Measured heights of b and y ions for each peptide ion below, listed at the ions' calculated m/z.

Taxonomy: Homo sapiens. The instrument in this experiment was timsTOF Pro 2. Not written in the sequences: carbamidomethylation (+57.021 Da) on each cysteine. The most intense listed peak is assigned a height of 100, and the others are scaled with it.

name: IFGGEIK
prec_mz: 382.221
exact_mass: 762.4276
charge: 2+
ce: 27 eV
x: [650.351,504.245,503.282,446.261,375.203,260.197]
rel_int: [100.0,41.4,83.7,44.3,36.5,37.4]
annotation: ["y6","b5","y5","y4","b4","y2"]

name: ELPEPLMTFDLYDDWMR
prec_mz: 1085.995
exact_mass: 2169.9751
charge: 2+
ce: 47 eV
x: [1361.583,1286.634,1260.535,1113.467,998.440,911.454,885.356,810.407,722.293,679.366,607.266,566.282,469.229,340.187]
rel_int: [55.3,56.3,100.0,47.6,91.3,21.4,22.3,64.1,37.9,8.7,70.8,77.7,80.6,76.7]
annotation: ["y10","b11","y9","y8","y7","b8","y6","b7","y5","b6","y4","b5","b4","b3"]

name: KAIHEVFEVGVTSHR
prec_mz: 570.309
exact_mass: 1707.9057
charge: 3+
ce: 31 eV
x: [1130.595,1110.594,1031.527,954.504,884.458,825.462,755.416,755.394,698.852,678.393,656.347,599.326,579.325,555.801,500.258,477.756,399.210,378.212,339.700]
rel_int: [38.2,46.4,11.8,44.6,83.6,63.6,65.5,55.5,69.1,59.1,74.6,33.6,73.6,75.4,46.4,72.7,37.3,91.8,100.0]
annotation: ["y10","b10","y9","b8","y8","b7","y7","y13(2+)","y12(2+)","b6","y6","y5","b5","b10(2+)","y4","b8(2+)","y3","y7(2+)","b6(2+)"]

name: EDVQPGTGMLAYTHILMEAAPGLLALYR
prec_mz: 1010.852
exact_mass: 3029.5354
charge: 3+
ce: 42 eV
x: [1280.177,1231.650,1152.616,1099.509,1065.006,1044.620,1029.487,1002.043,973.583,966.524,929.447,902.546,884.993,807.385,805.493,784.347,727.326,626.278,522.303,472.204,451.266,245.077]
rel_int: [75.4,6.7,59.7,79.1,64.2,67.2,19.4,73.9,28.4,100.0,79.1,52.2,67.2,81.3,24.6,53.0,58.2,38.1,35.1,53.7,76.9,47.8]
annotation: ["y24(2+)","y23(2+)","y21(2+)","b11","b20(2+)","y10","b19(2+)","y18(2+)","y9","y17(2+)","b17(2+)","y8","y16(2+)","b15(2+)","y7","b8","b7","b6","y4","b4","y3","b2"]

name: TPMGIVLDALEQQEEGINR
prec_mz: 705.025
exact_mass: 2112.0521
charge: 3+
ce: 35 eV
x: [1268.656,1215.596,1140.597,1102.512,1011.554,973.470,898.470,845.411,827.433,807.410,717.353,712.406,701.334,599.322,588.310,551.760,500.254,487.239,459.267,402.246,387.170,289.162]
rel_int: [19.6,17.1,20.0,38.4,33.1,17.1,100.0,50.2,81.2,10.2,82.5,23.3,42.5,39.6,93.9,30.6,26.1,52.6,42.0,29.4,21.2,52.6]
annotation: ["b12","y10","b11","y9","b10","y8","b9","y7","b8","y14(2+)","y6","b7","y12(2+)","b6","y5","y9(2+)","b5","y8(2+)","y4","y3","b4","y2"]

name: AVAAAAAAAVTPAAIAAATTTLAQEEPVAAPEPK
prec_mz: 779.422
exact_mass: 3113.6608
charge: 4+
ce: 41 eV
x: [1479.769,1378.721,1265.637,1259.674,1194.600,1107.616,1066.542,1036.579,965.541,937.499,868.489,841.436,808.456,767.441,740.388,711.404,668.373,633.322,612.335,597.804,597.336,541.298,533.774,526.298,470.261,455.261,404.732,384.224,356.205,313.187,244.166]
rel_int: [26.7,39.3,12.1,24.8,20.4,4.4,31.5,20.9,19.9,25.7,44.2,22.8,100.0,40.8,45.6,36.4,64.1,26.2,44.2,46.6,62.6,40.3,46.6,46.1,31.1,75.7,67.5,22.8,55.3,22.3,98.0]
annotation: ["y14","y13","y12","y26(2+)","y11","b14","y10","b13","b12","y9","b11","y16(2+)","y8","b10","y14(2+)","y7","b9","y12(2+)","y6","y11(2+)","b8","y5","y10(2+)","b7","y4","b6","y8(2+)","b5","y7(2+)","b4","y2"]

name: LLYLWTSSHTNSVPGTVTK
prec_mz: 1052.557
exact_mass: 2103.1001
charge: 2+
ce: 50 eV
x: [1140.601,790.450,701.419,689.402,602.351,503.323]
rel_int: [100.0,94.5,82.4,96.7,62.6,67.0]
annotation: ["y11","b6","y7","b5","y6","b4"]

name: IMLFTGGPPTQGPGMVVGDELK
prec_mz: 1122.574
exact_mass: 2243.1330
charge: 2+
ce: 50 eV
x: [1638.816,1584.791,1581.794,1427.720,1229.620,1200.608,1143.587,1101.561,1044.539,1015.528,914.480,817.428,759.425,720.375,663.353,660.356,606.332,561.288,504.266,358.216]
rel_int: [12.3,20.6,15.5,18.7,12.9,32.3,56.8,21.9,42.6,40.6,27.1,37.4,37.4,40.0,65.8,100.0,31.0,48.4,49.0,31.0]
annotation: ["y17","b16","y16","y14","y12","b12","b11","y11","y10","b10","b9","b8","y7","b7","b6","y6","b5","y5","y4","b3"]

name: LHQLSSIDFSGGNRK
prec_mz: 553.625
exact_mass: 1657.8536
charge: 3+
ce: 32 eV
x: [1280.659,1167.575,1080.543,993.511,894.468,880.427,765.400,704.863,666.357,640.833,618.332,584.291,579.325,531.300,497.259,492.293,474.278,447.738,440.717,417.257,383.204,379.209,266.154]
rel_int: [20.6,52.2,52.9,68.4,39.4,71.6,58.1,45.2,42.6,76.1,100.0,70.3,85.8,38.7,80.7,49.7,30.3,79.3,83.2,47.1,66.5,63.9,5.8]
annotation: ["y12","y11","y10","y9","b8","y8","y7","y13(2+)","b6","y12(2+)","y6","y11(2+)","b5","y5","y9(2+)","b4","y4","b8(2+)","y8(2+)","y3","y7(2+)","b3","y5(2+)"]